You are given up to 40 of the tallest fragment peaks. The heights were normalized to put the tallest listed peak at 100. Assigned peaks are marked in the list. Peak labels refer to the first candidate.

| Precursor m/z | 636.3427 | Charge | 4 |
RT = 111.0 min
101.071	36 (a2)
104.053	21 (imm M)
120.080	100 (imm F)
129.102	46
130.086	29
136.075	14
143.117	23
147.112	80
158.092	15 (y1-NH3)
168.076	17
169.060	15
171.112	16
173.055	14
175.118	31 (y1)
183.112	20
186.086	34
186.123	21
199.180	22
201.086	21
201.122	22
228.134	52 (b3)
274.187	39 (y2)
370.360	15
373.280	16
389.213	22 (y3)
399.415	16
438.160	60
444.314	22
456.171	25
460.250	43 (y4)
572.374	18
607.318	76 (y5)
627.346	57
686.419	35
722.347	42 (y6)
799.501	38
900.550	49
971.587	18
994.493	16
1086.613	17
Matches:
1. GAVQGIAELITRPGLMNVDFADVR | 90%
PTMs: none
Molecular formula: C111H184N32O34S
Calculated monoisotopic mass: 2541.3373 Da
Mass error: +1.7 ppm
Bonds covered: 7 of 23
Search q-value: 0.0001
Observed mass: 2541.342 Da

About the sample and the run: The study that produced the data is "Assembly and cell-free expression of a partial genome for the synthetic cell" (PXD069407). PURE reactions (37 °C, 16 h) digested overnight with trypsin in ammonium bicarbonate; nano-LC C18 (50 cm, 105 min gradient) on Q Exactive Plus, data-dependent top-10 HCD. Experimental condition: material: cell-free expression reaction (PURE system); time: 16 h at 37 °C; extract: tryptic digest. The peptides result from digestion with trypsin.